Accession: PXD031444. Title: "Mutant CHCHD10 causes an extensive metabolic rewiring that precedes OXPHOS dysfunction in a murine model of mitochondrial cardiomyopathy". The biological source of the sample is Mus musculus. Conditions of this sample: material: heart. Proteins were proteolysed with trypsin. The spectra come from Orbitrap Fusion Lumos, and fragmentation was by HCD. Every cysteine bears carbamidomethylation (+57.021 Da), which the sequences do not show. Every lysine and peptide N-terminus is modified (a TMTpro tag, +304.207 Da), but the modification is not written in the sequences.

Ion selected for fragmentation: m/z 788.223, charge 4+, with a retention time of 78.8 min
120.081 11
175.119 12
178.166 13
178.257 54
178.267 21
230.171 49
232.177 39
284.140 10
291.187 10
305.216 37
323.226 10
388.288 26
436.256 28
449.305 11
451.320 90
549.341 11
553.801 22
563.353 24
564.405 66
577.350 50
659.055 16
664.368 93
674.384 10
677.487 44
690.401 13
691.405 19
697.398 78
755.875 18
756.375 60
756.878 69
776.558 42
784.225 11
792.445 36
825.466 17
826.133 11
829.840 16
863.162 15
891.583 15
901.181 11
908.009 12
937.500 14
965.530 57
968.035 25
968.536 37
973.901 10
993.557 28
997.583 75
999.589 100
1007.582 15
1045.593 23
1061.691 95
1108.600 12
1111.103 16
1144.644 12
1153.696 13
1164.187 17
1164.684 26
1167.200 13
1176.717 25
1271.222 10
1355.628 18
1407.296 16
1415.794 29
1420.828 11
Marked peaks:
mz,ion
451.32,y(1)
564.41,y(2)
677.49,y(3)
776.56,y(4)
891.58,y(5)
1061.69,y(7)
436.26,b(1)
549.34,b(2)
664.37,b(3)
1153.70,b(5)
577.35,b(5) 2+
690.40,b(7) 2+
659.06,b(9) 3+
305.22,whole tag
Sequence: MIDGKPEYKNGLDVLLK, 99%
Mods: only the fixed ones
Monoisotopic mass: 3148.8676 Da
Share of listed intensity explained: 32%
Bond coverage: 12 of 16
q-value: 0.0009
Organism: Mus musculus